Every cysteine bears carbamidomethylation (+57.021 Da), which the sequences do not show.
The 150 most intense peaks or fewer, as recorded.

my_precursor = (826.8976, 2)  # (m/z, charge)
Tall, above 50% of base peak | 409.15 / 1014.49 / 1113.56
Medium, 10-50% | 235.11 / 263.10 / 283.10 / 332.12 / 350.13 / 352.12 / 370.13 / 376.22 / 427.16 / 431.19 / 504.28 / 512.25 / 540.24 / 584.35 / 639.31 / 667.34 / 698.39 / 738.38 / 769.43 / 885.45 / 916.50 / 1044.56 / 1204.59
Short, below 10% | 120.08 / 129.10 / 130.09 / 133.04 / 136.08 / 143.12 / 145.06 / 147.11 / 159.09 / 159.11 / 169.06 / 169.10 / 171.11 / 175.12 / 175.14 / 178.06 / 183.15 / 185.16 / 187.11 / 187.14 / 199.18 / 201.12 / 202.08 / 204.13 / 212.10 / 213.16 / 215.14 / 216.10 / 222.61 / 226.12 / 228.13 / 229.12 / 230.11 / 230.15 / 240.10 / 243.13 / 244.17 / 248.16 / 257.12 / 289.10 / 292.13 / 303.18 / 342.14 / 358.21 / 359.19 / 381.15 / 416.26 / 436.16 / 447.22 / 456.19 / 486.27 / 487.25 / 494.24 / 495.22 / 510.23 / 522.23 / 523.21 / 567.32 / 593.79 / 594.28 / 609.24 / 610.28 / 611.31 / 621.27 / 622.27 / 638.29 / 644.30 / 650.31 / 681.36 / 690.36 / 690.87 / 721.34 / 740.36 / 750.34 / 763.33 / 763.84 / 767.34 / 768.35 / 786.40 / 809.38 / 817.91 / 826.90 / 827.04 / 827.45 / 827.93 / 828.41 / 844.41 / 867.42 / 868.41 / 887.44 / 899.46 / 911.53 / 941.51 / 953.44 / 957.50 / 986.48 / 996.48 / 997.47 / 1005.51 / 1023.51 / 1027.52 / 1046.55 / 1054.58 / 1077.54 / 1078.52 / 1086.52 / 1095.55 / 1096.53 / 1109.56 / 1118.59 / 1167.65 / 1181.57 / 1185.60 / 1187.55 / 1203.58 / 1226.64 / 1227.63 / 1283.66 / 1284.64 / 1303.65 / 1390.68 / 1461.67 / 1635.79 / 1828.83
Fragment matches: 147.11 y1, 248.16 y2, 376.22 y3, 504.28 y4, 667.34 y5, 738.38 y6, 885.45 y7, 1014.49 y8, 1113.56 y9, 1226.64 y10, 1283.66 y11, 169.06 b2, 283.10 b3, 370.13 b4, 427.16 b5, 540.24 b6, 639.31 b7, 768.35 b8, 129.10 y1-18, 130.09 y1-17, 230.15 y2-18, 358.21 y3-18, 359.19 y3-17, 486.27 y4-18, 487.25 y4-17, 650.31 y5-17, 996.48 y8-18, 997.47 y8-17, 1095.55 y9-18, 1096.53 y9-17, 352.12 b4-18, 409.15 b5-18, 522.23 b6-18, 523.21 b6-17, 750.34 b8-18, 342.14 a4, 512.25 a6, 740.36 a8, 826.90 parent^2, 143.12 internal GI-28, 145.06 internal SG, 171.11 internal GI, 185.16 internal IV-28, 201.12 internal VE-28, 202.08 internal NS, 212.10 internal QT-18, 213.16 internal IV, 229.12 internal VE, 230.11 internal QT, 235.11 internal AY, 257.12 internal QQ, 292.13 internal YQ, 447.22 internal VEFA, 510.23 internal FAYQ, 120.08 imm. F, 136.08 imm. Y
Top hit: (pyro)-QGNSGIVEFAYQQTK, 99%
Modifications: cyclisation to pyroglutamate on the N-terminus
Elemental formula: C73H109N19O25
Error: -2.1 ppm
Cleavages seen: 13 of 14
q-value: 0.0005

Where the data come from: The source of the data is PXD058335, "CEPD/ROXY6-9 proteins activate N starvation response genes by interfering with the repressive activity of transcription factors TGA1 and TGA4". This one is from Arabidopsis thaliana. Sample details: strain: Col-0; material: root; treatment: biotin 150 µM, 1 h; extract: streptavidin pull-down of biotinylated proteins. Enzymatic digestion was performed using trypsin. Instrument for these spectra: Q Exactive HF. Note that fragments of known charge are reported as if singly charged.